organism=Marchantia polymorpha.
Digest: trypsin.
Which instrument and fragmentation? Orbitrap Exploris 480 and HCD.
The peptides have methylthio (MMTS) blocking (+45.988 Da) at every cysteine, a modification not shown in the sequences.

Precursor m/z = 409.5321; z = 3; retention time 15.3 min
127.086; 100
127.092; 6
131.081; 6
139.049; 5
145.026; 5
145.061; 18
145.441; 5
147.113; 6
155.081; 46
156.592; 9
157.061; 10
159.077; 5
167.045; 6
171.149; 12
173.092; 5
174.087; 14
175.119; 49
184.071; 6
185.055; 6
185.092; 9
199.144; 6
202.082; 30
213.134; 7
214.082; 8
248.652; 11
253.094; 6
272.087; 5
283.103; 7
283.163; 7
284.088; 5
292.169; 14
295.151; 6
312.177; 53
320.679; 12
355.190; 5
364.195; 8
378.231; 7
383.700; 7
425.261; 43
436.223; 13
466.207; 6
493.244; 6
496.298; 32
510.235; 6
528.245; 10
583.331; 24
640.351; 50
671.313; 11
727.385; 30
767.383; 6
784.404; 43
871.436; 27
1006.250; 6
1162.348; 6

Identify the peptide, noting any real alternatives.
GPSNSGSGSALHR - 99%

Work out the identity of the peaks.
127.09: a2; 312.18: y2; 640.35: y6; 175.12: y1; 155.08: b2; 784.40: y8; 425.26: y3; 496.30: y4; 202.08: internal SN; 727.39: y7; 871.44: y9; 583.33: y5; 145.06: internal SG; 174.09: internal SN-28; 292.17: y5(2+); 436.22: y9(2+); 320.68: y6(2+); 248.65: y4(2+); 528.25: y11-17(2+); 185.09: internal PS; 156.59: y2(2+); 364.20: y7(2+); 283.16: y5-18(2+); 383.70: y8-18(2+); 213.13: y3(2+); 131.08: internal SA-28; 295.15: y2-17; 493.24: y10(2+); 184.07: internal SN-18; 767.38: y8-17; 355.19: y7-18(2+); 159.08: internal SA

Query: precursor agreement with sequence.
The m/z calculates to 409.5339, so the error is -4.5 ppm.

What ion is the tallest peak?
The peak at m/z 127.086 is the ion a2, which here means the first 2 residues (GP), charge 1+, minus CO.

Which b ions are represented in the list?
b2.

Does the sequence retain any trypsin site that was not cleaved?
None.